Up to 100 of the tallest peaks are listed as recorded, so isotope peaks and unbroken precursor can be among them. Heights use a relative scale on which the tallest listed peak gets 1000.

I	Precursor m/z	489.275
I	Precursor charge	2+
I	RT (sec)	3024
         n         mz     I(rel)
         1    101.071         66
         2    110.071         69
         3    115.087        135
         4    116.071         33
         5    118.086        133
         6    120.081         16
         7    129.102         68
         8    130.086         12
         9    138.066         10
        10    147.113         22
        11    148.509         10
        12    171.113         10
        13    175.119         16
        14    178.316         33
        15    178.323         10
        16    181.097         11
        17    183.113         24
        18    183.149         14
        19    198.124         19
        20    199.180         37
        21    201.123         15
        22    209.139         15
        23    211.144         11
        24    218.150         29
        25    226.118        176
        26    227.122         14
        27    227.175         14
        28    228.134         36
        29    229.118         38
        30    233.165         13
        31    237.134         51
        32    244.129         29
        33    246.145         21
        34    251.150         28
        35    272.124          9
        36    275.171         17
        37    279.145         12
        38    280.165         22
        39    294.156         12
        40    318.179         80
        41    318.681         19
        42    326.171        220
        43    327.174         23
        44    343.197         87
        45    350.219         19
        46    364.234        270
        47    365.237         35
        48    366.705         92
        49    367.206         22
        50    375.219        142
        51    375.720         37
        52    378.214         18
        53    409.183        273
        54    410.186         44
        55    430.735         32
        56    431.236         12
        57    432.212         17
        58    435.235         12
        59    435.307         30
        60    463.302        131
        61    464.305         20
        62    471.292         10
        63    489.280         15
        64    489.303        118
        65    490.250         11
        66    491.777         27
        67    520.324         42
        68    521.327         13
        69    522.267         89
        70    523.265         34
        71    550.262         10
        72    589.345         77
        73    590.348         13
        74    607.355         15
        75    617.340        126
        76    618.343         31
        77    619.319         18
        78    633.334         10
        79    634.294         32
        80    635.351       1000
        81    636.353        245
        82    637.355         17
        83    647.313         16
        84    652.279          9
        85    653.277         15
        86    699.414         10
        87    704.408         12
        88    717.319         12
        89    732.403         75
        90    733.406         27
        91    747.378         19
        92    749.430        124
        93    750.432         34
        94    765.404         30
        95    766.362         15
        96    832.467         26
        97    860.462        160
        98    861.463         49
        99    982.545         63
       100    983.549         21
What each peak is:
| m/z | ion |
|---|---|
| 101.071 | imm(Q) |
| 110.071 | imm(H) |
| 118.086 | y1 |
| 198.124 | internal-PQ-CO |
| 199.180 | a2 |
| 209.139 | internal-HV-CO |
| 226.118 | internal-PQ |
| 227.122 | internal-PQ 13C |
| 227.175 | b2 |
| 228.134 | y2-H2O |
| 229.118 | y2-NH3 |
| 237.134 | internal-HV |
| 246.145 | y2 |
| 251.150 | internal-LH |
| 272.124 | internal-VGD |
| 294.156 | internal-HVG |
| 318.179 | b6++ |
| 318.681 | b6++ 13C |
| 326.171 | y3-NH3 |
| 327.174 | y3-NH3 13C |
| 343.197 | y3 |
| 350.219 | internal-LHV |
| 364.234 | b3 |
| 365.237 | b3 13C |
| 366.705 | b7++ |
| 367.206 | b7++ 13C |
| 409.183 | internal-HVGD |
| 410.186 | internal-HVGD 13C |
| 430.735 | b8++ |
| 431.236 | b8++ 13C |
| 435.307 | a4 |
| 463.302 | b4 |
| 464.305 | b4 13C |
| 520.324 | b5 |
| 521.327 | b5 13C |
| 607.355 | a6 |
| 617.340 | b6-H2O |
| 618.343 | b6-H2O 13C |
| 635.351 | b6 |
| 636.353 | b6 13C |
| 637.355 | b6 13C2 |
| 704.408 | a7 |
| 732.403 | b7 |
| 733.406 | b7 13C |
| 832.467 | a8 |
| 860.462 | b8 |
| 861.463 | b8 13C |
Leading candidate: ILHVGDPQV (confidence 0.99)
Mods: none; Intensity explained: 71%; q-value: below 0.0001; Neutral mass: 976.535 Da

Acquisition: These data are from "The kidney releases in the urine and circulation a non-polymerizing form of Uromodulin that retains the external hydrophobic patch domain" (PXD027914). Recorded for this sample: organism: Homo sapiens; method: Orbitrap Fusion Lumos, trypsin digest, EThcD. Cleaved with trypsin. Fragment ions were generated by HCD.